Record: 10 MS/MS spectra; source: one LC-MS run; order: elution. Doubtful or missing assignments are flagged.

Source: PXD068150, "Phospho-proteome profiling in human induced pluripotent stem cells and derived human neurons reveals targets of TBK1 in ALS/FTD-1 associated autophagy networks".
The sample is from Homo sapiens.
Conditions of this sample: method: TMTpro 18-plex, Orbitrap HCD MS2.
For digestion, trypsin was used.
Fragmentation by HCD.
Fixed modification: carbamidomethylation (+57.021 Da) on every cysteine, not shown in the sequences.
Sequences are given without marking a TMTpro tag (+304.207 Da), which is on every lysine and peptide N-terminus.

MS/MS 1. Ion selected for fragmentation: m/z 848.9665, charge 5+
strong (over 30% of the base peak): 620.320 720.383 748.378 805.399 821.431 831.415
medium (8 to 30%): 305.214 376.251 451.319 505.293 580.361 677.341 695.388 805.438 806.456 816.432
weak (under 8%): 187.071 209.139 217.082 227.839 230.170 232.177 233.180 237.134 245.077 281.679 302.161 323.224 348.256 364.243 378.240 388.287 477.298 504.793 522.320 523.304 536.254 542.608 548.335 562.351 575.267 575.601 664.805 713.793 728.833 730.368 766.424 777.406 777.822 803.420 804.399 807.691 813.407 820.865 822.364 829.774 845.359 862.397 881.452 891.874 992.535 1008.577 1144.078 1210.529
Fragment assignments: 451.319 = y1 +K, 580.361 = y2 +E, 695.388 = y3 +D, 766.424 = y4 +A, 881.452 = y5 +D, 1210.529 = y16++, 378.240 = b4++, 562.351 = y2-H2O, 281.679 = y2-H2O++, 1008.577 = b7-H3PO4, 504.793 = b7-H3PO4++, 862.397 = b12-H3PO4++, 845.359 = prec-H2O^5, 305.214 = intact tag
Top hit: HVTLPSS(ph)PRS(ph)NT(ph)PM(ox)GDKDDDDDDDADEK
Estimated confidence: moderate
Runners-up: HVTLPS(ph)SPRS(ph)NT(ph)PM(ox)GDKDDDDDDDADEK [very low]

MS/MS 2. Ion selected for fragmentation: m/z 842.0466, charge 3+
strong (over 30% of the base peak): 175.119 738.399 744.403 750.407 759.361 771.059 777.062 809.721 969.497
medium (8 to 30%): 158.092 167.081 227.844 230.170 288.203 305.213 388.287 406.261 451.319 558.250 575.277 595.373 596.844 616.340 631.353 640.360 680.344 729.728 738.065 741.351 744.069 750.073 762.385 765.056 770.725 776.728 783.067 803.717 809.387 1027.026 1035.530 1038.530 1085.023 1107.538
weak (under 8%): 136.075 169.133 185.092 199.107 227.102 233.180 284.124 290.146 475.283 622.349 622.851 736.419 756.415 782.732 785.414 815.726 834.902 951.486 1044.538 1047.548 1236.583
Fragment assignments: 175.119 = y1 +R, 290.146 = y2 +D, 575.277 = y5 +PTS, 759.361 = y7 +PS, 969.497 = y9 +PI, 406.261 = b1 +T, 158.092 = y1-NH3, 558.250 = y5-NH3, 741.351 = y7-H2O, 951.486 = y9-H2O, 475.283 = b2-H3PO4, 809.387 = prec-H3PO4+++, 305.213 = intact tag
Top hit: TS(ph)SKES(ph)S(ph)PIPSPTSDR
Estimated confidence: low
Runners-up: TS(ph)S(ph)KESS(ph)PIPSPTSDR [very low]; TSS(ph)KES(ph)S(ph)PIPSPTSDR [very low]
Source protein: Spectrin beta chain, non-erythrocytic 1 (SPTBN1, Q01082)

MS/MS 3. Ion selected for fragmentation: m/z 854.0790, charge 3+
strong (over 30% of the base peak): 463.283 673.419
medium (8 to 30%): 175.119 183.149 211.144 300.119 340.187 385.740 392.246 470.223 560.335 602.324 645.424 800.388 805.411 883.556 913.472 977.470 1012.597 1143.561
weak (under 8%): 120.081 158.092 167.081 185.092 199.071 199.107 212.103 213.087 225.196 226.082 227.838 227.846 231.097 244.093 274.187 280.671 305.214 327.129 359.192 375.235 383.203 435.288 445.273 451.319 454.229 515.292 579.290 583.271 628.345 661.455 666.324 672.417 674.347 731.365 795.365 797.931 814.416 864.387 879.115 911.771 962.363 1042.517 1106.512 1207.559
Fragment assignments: 175.119 = y1 +R, 274.187 = y2 +V, 375.235 = y3 +T, 579.290 = y5 +GM(ox), 666.324 = y6 +S, 795.365 = y7 +E, 962.363 = y8 +S(ph), 392.246 = b1 +S, 463.283 = b2 +A, 560.335 = b3 +P, 673.419 = b4 +L, 883.556 = b6 +PL, 1012.597 = b7 +E, 158.092 = y1-NH3, 515.292 = y5-CH4SO, 602.324 = y6-CH4SO, 731.365 = y7-CH4SO, 864.387 = y8-H3PO4, 977.470 = y9-H3PO4, 1106.512 = y10-H3PO4, 1207.559 = y11-H3PO4, 445.273 = b2-H2O, 435.288 = a2, 645.424 = a4, 183.149 = int PL-CO, 211.144 = int PL, 213.087 = int ET-H2O, 226.082 = int EN-H2O, 231.097 = int ET, 244.093 = int EN, 340.187 = int PLE, 454.229 = int PLEN, 583.271 = int PLENE, 305.214 = intact tag
Top hit: SAPLPLENETEIS(ph)ESGM(ox)TVR
Estimated confidence: very high
Chemical formula: C98[13C]7H176N25[15N]2O42PS | Error: +2.0 ppm | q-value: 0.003 | Source protein: Centrosomal protein of 170 kDa (CEP170, Q5SW79) | Stretches of unproven order: P5-L6, N8-I12, G16-M17

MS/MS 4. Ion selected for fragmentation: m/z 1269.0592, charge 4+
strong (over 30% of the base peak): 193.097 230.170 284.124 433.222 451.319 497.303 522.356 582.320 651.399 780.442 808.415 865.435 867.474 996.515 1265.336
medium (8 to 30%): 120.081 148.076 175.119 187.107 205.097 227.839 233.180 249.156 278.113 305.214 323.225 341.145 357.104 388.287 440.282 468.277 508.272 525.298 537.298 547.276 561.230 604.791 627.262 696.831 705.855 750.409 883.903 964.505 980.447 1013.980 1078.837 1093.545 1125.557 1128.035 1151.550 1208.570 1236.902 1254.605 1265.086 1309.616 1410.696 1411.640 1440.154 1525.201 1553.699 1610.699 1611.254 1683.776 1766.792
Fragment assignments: 175.119 = y1 +R, 750.409 = y6, 468.277 = b1 +Y, 865.435 = b4 +YYA, 964.505 = b5 +V, 980.447 = y8-NH3, 440.282 = a1, 120.081 = immonium F, 305.214 = intact tag
Top hit: YYYAVVDCDS(ph)PETASKIYEDCDGLEFES(ph)SCSFIDLR with an M+1 precursor
Estimated confidence: very low
Runners-up: YYYAVVDCDSPETAS(ph)KIYEDCDGLEFES(ph)SCSFIDLR with an M+1 precursor [very low]; YYYAVVDCDSPETASKIYEDCDGLEFES(ph)S(ph)CSFIDLR with an M+1 precursor [very low]; YYYAVVDCDS(ph)PETASKIYEDCDGLEFESS(ph)CSFIDLR with an M+1 precursor [very low]

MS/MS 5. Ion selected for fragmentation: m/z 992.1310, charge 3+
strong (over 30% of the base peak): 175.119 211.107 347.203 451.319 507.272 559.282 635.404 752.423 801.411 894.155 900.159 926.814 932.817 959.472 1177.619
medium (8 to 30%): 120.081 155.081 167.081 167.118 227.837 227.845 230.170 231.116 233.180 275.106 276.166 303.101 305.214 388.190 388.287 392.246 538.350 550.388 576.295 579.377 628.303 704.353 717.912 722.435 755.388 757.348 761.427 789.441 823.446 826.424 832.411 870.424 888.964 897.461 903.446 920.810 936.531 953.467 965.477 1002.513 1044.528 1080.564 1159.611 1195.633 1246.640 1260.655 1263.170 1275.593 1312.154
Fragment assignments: 175.119 = y1 +R, 276.166 = y2 +T, 347.203 = y3 +A, 559.282 = y5 +PD, 1275.593 = y11, 392.246 = b1 +S, 507.272 = b2 +D, 628.303 = y6-H3PO4, 757.348 = y7-H3PO4, 870.424 = y8-H3PO4, 1080.564 = y10-H3PO4, 1177.619 = y11-H3PO4, 888.964 = y13-H3PO4++, 576.295 = b3-H3PO4, 704.353 = b4-H3PO4, 832.411 = b5-H3PO4, 903.446 = b6-H3PO4, 1002.513 = b7-H3PO4, 717.912 = b8-H3PO4++, 801.411 = b9-H3PO4++, 959.472 = prec-H3PO4+++, 305.214 = intact tag
Top hit: SDS(ph)QQAVKS(ph)PPLLES(ph)PDATR
Estimated confidence: high
Chemical formula: C105[13C]14H201N28[15N]4O49P3 | Error: -2.4 ppm | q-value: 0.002 | Source protein: Sorting nexin-17 (SNX17, Q15036) | Stretches of unproven order: S3-S9, P10-S15, P16-D17

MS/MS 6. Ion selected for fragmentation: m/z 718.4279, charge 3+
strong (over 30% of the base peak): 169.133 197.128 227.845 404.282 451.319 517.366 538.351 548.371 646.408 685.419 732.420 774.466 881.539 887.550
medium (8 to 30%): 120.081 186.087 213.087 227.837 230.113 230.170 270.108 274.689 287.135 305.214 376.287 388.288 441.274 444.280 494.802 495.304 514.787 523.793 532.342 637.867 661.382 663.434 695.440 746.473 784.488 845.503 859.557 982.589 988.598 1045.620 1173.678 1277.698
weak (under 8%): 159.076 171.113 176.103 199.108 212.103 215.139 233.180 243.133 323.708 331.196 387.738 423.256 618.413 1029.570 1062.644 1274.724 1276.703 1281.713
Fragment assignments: 451.319 = y1 +K, 532.342 = b2 +QV, 661.382 = b3 +E, 774.466 = b4 +I, 887.550 = b5 +L, 746.473 = a4, 859.557 = a5, 120.081 = immonium F, 305.214 = intact tag
Top hit: QVEILNRYPHFK with an M+1 precursor
Estimated confidence: low

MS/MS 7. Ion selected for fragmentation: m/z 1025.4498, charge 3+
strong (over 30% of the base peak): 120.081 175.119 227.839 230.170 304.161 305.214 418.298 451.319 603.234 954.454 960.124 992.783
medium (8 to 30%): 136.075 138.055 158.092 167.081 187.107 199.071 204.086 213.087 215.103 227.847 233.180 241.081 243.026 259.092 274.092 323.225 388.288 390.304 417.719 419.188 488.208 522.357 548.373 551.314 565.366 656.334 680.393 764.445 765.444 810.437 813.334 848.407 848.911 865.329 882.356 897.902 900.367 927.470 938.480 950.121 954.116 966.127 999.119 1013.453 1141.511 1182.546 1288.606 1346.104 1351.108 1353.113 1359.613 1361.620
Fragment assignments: 175.119 = y1 +R, 304.161 = y2 +E, 419.188 = y3 +D, 418.298 = b1 +L, 565.366 = b2 +F, 680.393 = b3 +D, 938.480 = b5 +EE, 1182.546 = b7 +ED, 158.092 = y1-NH3, 488.208 = y4-H3PO4, 603.234 = y5-H3PO4, 865.329 = y7-H3PO4, 390.304 = a1, 120.081 = immonium F, 305.214 = intact tag
Top hit: LFDEEEDS(ph)SEKLFDDS(ph)DER with an M+1 precursor
Estimated confidence: low
Runners-up: LFDEEEDSS(ph)EKLFDDS(ph)DER with an M+1 precursor [low]
Source protein: 17S U2 SnRNP complex component HTATSF1 (HTATSF1, O43719)

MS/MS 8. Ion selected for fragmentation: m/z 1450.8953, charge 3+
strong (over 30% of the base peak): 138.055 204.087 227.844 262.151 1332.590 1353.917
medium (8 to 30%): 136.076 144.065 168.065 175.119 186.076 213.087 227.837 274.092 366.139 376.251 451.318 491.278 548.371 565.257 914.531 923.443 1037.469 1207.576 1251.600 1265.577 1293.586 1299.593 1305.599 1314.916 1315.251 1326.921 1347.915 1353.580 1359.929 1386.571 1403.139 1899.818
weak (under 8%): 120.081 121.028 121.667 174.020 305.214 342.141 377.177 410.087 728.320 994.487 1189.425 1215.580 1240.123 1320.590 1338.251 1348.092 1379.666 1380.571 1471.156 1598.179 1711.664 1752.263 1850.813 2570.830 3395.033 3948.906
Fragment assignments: 175.119 = y1 +R, 262.151 = y2 +S, 377.177 = y3 +D, 565.257 = y5 +ST, 728.320 = y6 +Y, 376.251 = b1 +A, 491.278 = b2 +D, 1037.469 = b8, 1265.577 = b10 +LD, 1299.593 = b21-H3PO4++, 136.076 = immonium Y, 305.214 = intact tag
Top hit: ADGATSDDLDLHDDRLS(ph)YLS(ph)APGS(ph)EYS(ph)M(ox)YSTDSR
Estimated confidence: very low
Runners-up: ADGATSDDLDLHDDRLS(ph)YLS(ph)APGS(ph)EY(ph)SM(ox)YSTDSR [very low]; ADGATSDDLDLHDDRLS(ph)Y(ph)LSAPGS(ph)EYS(ph)M(ox)YSTDSR [very low]; ADGATSDDLDLHDDRLSY(ph)LS(ph)APGS(ph)EYS(ph)M(ox)YSTDSR [very low]

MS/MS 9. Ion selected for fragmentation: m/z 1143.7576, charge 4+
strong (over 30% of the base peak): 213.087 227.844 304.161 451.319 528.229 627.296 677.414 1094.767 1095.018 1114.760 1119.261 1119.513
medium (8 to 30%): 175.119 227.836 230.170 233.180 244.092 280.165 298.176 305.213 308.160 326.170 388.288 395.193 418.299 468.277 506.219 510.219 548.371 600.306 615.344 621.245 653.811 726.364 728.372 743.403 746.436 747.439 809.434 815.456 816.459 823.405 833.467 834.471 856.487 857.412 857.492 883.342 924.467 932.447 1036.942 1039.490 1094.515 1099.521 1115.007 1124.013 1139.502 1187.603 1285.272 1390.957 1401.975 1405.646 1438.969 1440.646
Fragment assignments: 175.119 = y1 +R, 304.161 = y2 +E, 506.219 = y4 +SD, 621.245 = y5 +D, 883.342 = y7 +FD, 418.299 = b1 +L, 809.434 = b4 +FED, 924.467 = b5 +D, 1039.490 = b6 +D, 857.412 = y12-H3PO4++, 932.447 = b10-H2O++, 305.213 = intact tag
Top hit: LFEDDDS(ph)NEKLFDEEEDS(ph)SEKLFDDSDER with an M+2 precursor
Estimated confidence: low
Runners-up: LFEDDDS(ph)NEKLFDEEEDSS(ph)EKLFDDSDER with an M+2 precursor [low]
Source protein: 17S U2 SnRNP complex component HTATSF1 (HTATSF1, O43719)

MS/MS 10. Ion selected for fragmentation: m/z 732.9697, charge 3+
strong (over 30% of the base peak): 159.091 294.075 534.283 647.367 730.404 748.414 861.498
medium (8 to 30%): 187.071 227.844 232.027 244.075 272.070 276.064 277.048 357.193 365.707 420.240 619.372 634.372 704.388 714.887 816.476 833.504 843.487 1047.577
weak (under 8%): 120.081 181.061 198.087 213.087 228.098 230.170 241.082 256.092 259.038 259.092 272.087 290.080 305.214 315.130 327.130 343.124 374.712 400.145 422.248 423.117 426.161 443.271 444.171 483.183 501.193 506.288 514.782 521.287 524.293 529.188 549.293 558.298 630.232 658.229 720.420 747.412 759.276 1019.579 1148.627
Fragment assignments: 294.075 = y2 +CD, 423.117 = y3 +E, 420.240 = b1 +D, 534.283 = b2 +N, 647.367 = b3 +L, 748.414 = b4 +T, 861.498 = b5 +L, 1047.577 = b6 +W, 1148.627 = b7 +T, 276.064 = y2-H2O, 730.404 = b4-H2O, 843.487 = b5-H2O, 506.288 = a2, 619.372 = a3, 720.420 = a4, 833.504 = a5, 1019.579 = a6, 187.071 = int GE, 241.082 = int EE-H2O, 259.092 = int EE, 272.070 = int EC-H2O, 290.080 = int EC, 159.091 = immonium W, 305.214 = intact tag
Top hit: DNLTLWTSDS(ph)AGEECD
Estimated confidence: low
Runners-up: DNLTLWTS(ph)DSAGEECD [low]
Source protein: 14-3-3 protein theta (YWHAQ, P27348)